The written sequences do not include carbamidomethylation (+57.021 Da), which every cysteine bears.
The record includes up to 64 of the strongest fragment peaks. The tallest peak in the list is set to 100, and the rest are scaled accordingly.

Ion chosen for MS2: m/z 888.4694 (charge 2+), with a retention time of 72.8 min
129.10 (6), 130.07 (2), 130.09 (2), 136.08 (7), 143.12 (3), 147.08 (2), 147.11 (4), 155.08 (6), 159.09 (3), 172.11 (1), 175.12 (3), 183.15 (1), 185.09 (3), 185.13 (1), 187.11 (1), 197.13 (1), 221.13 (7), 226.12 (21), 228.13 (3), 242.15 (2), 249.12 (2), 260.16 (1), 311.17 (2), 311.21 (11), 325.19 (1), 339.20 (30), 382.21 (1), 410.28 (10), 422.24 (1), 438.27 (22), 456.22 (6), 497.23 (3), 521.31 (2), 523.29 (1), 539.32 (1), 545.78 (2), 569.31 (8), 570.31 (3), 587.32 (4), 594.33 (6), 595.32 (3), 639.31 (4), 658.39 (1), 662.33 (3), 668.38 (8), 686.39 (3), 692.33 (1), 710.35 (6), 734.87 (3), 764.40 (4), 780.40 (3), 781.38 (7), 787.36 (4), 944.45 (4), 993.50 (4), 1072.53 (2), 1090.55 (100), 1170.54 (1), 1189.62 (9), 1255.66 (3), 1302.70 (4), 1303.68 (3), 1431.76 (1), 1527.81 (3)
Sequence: TFPGALVPGGVADAAAAYK (firm)
Modifications: none
Elemental formula: C82H126N20O24
Organism: Homo sapiens
Neutral mass: 1774.924 Da
Residues whose order the peaks leave open: T1-F2, P3-A5, G9-V11, A12-D13, A15-Y18
Matched peaks: 147.11 -> y(1), 523.29 -> y(5), 594.33 -> y(6), 780.40 -> y(8), 993.50 -> y(11), 1090.55 -> y(12), 545.78 -> y(12)++, 1189.62 -> y(13), 595.32 -> y(13)++, 1302.70 -> y(14), 1527.81 -> y(17), 764.40 -> y(17)++, 249.12 -> b(2), 587.32 -> b(6), 686.39 -> b(7), 129.10 -> y(1)-H2O, 130.09 -> y(1)-NH3, 692.33 -> y(7)-NH3, 1072.53 -> y(12)-H2O, 456.22 -> b(5)-H2O, 569.31 -> b(6)-H2O, 668.38 -> b(7)-H2O, 221.13 -> a(2), 155.08 -> internal PG, 185.13 -> internal AL, 197.13 -> internal VP, 226.12 -> internal PGA, 228.13 -> internal GVA, 242.15 -> internal GAL, 311.17 -> internal VPGG, 339.20 -> internal PGAL, 382.21 -> internal PGGVA, 438.27 -> internal PGALV, 497.23 -> internal PGGVAD, 136.08 -> Y immonium

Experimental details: The sample analysed here came from Homo sapiens. The sample: material: lung tissue; clinical group: adjacent non-malignant lung tissue; method: nanoLC-MS/MS, Q Exactive Plus, data-dependent, label-free. The fragmentation method was HCD.